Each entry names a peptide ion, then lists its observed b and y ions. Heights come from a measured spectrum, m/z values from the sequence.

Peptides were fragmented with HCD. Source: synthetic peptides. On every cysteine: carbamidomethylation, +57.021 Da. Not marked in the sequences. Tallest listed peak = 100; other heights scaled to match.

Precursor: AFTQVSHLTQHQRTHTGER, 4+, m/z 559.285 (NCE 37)
175.119(30) [y1]
219.113(30) [b2]
492.752(6) [y8(2+)]
534.273(36) [y13(3+)]
561.282(26) [y9(2+)]
563.284(39) [y14(3+)]
596.307(16) [y15(3+)]
599.290(5) [y5]
625.311(28) [y10(2+)]
625.817(6) [b11(2+)]
672.675(34) [y17(3+)]
675.835(82) [y11(2+)]
700.337(5) [y6]
732.377(97) [y12(2+)]
800.906(40) [y13(2+)]
844.422(100) [y14(2+)]
893.956(74) [y15(2+)]

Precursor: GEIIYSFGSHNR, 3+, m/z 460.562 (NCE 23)
175.119(1) [y1]
187.071(32) [b2]
285.641(2) [y5(2+)]
289.162(3) [y2]
300.155(22) [b3]
359.175(10) [y6(2+)]
402.691(25) [y7(2+)]
413.239(3) [b4]
426.221(3) [y3]
484.223(100) [y8(2+)]
513.253(3) [y4]
540.765(70) [y9(2+)]
570.274(12) [y5]
597.307(43) [y10(2+)]
717.343(7) [y6]
804.375(14) [y7]
967.438(9) [y8]

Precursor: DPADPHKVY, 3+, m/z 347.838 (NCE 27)
182.081(16) [y1]
213.087(8) [b2]
273.655(8) [y4(2+)]
281.150(2) [y2]
284.124(32) [b3]
322.182(100) [y5(2+)]
379.695(2) [y6(2+)]
399.151(9) [b4]
409.245(5) [y3]
415.214(3) [y7(2+)]
463.740(2) [y8(2+)]
546.303(9) [y4]
643.356(3) [y5]

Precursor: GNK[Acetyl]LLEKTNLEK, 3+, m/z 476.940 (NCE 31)
147.113(44) [y1]
172.072(23) [b2]
228.134(3) [b4(2+)]
276.155(23) [y2]
342.177(58) [b3]
366.716(19) [y6(2+)]
389.239(10) [y3]
413.245(6) [b7(2+)]
431.237(19) [y7(2+)]
455.261(10) [b4]
487.779(100) [y8(2+)]
503.282(24) [y4]
544.322(71) [y9(2+)]
604.330(57) [y5]
629.374(91) [y10(2+)]
686.396(6) [y11(2+)]
732.425(51) [y6]
861.468(49) [y7]
974.552(33) [y8]
1087.636(8) [y9]

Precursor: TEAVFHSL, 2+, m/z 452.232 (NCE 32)
110.071(57) [imm(H)]
132.102(10) [y1]
219.134(8) [y2]
231.098(100) [b2]
301.668(5) [y5(2+)]
302.135(25) [b3]
356.193(83) [y3]
503.261(47) [y4]
602.330(18) [y5]
673.367(61) [y6]
802.409(8) [y7]

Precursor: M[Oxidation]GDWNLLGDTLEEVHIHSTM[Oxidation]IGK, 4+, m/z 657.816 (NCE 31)
147.113(5) [y1]
204.134(12) [y2]
205.064(4) [b2]
317.218(11) [y3]
320.091(13) [b3]
520.271(9) [y9(2+)]
565.301(3) [y5]
569.805(10) [y10(2+)]
620.213(62) [b5]
634.327(19) [y11(2+)]
698.848(35) [y12(2+)]
733.297(93) [b6]
755.390(28) [y13(2+)]
789.392(26) [y7]
805.914(30) [y14(2+)]
846.381(3) [b7]
863.427(18) [y15(2+)]
891.938(100) [y16(2+)]
902.476(18) [y8]
948.480(22) [y17(2+)]
1039.535(17) [y9]
1138.604(4) [y10]

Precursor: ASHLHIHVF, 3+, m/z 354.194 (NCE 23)
159.076(9) [b2]
166.086(75) [y1]
265.155(20) [y2]
383.224(10) [y6(2+)]
398.714(96) [b7(2+)]
402.214(8) [y3]
448.248(31) [b8(2+)]
451.753(35) [y7(2+)]
495.269(100) [y8(2+)]
515.298(7) [y4]
546.278(12) [b5]
652.357(11) [y5]
659.362(25) [b6]
765.441(12) [y6]
796.421(15) [b7]

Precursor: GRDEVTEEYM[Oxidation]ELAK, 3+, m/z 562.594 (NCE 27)
147.113(19) [y1]
218.150(23) [y2]
229.603(1) [b4(2+)]
279.138(3) [b5(2+)]
304.160(2) [y5(2+)]
329.157(3) [b3]
329.661(23) [b6(2+)]
331.234(10) [y3]
385.691(27) [y6(2+)]
394.183(8) [b7(2+)]
450.213(5) [y7(2+)]
458.199(41) [b4]
458.704(7) [b8(2+)]
460.277(18) [y4]
514.734(3) [y8(2+)]
540.236(3) [b9(2+)]
557.268(100) [b5]
565.258(9) [y9(2+)]
607.312(37) [y5]
613.753(3) [b10(2+)]
658.315(43) [b6]
678.275(4) [b11(2+)]
770.375(72) [y6]
787.358(48) [b7]
899.418(55) [y7]
916.401(25) [b8]
1028.460(24) [y8]
1079.464(4) [b9]
1129.508(6) [y9]
1355.542(2) [b11]

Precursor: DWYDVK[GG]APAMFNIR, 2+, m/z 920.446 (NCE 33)
175.119(6) [y1]
288.203(1) [y2]
302.114(49) [b2]
402.246(3) [y3]
465.177(7) [b3]
549.314(6) [y4]
580.204(22) [b4]
581.313(2) [y9(2+)]
630.848(2) [y10(2+)]
679.272(6) [b5]
680.355(4) [y5]
751.392(4) [y6]
848.445(100) [y7]
919.482(76) [y8]
921.410(2) [b6]
992.447(3) [b7]
1161.620(52) [y9]
1260.688(13) [y10]
1375.715(20) [y11]
1538.778(3) [y12]

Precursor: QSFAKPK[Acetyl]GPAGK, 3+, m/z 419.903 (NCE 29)
147.113(21) [y1]
186.616(4) [y4(2+)]
204.134(19) [y2]
216.098(2) [b2]
275.171(5) [y3]
348.706(66) [y7(2+)]
372.224(12) [y4]
412.753(50) [y8(2+)]
429.246(28) [y5]
448.272(44) [y9(2+)]
521.806(26) [y10(2+)]
556.298(13) [b11(2+)]
565.322(13) [y11(2+)]
599.351(9) [y6]
659.351(7) [b6]
696.404(100) [y7]
824.499(5) [y8]
895.536(2) [y9]

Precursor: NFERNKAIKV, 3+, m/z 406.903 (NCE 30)
118.086(41) [y1]
215.655(3) [y4(2+)]
246.181(98) [y2]
262.119(13) [b2]
279.702(3) [y5(2+)]
359.265(28) [y3]
414.774(21) [y7(2+)]
430.302(38) [y4]
430.722(21) [b7(2+)]
479.296(100) [y8(2+)]
487.264(9) [b8(2+)]
547.262(8) [b4]
551.312(15) [b9(2+)]
552.830(94) [y9(2+)]
661.305(8) [b5]
672.440(2) [y6]
789.400(6) [b6]
860.437(17) [b7]
973.521(10) [b8]